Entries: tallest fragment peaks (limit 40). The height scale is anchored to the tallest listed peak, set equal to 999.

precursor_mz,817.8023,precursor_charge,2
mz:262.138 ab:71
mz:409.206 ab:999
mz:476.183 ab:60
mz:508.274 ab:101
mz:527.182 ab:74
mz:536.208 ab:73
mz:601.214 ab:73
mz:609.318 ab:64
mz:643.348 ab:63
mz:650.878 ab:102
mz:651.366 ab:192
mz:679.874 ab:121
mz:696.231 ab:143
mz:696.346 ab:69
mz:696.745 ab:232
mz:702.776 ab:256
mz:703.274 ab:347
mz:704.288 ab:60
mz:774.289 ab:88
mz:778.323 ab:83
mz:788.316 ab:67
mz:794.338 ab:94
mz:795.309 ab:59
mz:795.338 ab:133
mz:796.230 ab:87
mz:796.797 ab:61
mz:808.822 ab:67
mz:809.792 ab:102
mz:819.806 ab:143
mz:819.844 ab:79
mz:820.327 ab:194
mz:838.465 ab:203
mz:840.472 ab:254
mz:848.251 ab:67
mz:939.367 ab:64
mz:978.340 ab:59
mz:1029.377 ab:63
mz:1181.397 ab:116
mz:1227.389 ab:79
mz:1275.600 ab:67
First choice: DDPHAC(cam)YS(ph)TVFDK (prob. 0.60) or DDPHAC(cam)Y(ph)STVFDK (prob. 0.35)
Observed mass: 1633.590 Da
Annotated peaks under the best match: {"y(2)": 262.138, "y(3)": 409.206, "y(4)": 508.274, "b(5)": 536.208, "y(5)": 609.318, "b(6)": 696.231, "y(11) 2+": 702.776, "y(11) 2+ M+1": 703.274, "y(7)": 939.367, "b(9)-H3PO4": 1029.377}

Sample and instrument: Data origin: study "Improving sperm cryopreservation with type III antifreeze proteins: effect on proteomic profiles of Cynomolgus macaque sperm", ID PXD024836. Sample details: organism: Macaca fascicularis; material: sperm. Digestion of the proteins employed trypsin. Acquired on timsTOF Pro.